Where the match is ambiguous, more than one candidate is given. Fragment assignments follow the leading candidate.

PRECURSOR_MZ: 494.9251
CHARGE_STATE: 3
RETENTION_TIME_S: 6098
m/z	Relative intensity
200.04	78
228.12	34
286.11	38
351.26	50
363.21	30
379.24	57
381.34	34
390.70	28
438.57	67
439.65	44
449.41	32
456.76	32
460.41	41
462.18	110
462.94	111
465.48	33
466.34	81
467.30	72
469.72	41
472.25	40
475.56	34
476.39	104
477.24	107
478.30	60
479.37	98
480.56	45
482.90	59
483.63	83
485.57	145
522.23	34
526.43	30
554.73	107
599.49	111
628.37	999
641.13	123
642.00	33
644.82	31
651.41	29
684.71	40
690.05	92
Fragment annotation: [(469.72, "y7++"), (526.43, "y8++"), (554.73, "y9++"), (628.37, "y10++"), (228.12, "b2+"), (465.48, "b8++"), (200.04, "a2+")]
Top hit: NIFGLIDRYDEK
Reliability: 0.98
Also possible: none found
Modified residues: none
Explained intensity: 39%
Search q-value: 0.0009
Order not fixed by the main ion series: N1-I2, I6-R8, Y9-K12

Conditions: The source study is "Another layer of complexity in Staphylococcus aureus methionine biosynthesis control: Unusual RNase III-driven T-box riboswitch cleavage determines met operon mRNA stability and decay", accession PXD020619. Sample species: Staphylococcus aureus subsp. aureus str. Newman. For digestion, trypsin was used. Fragmentation method: CID. Fragment masses are of low resolution, good to about 0.5 m/z.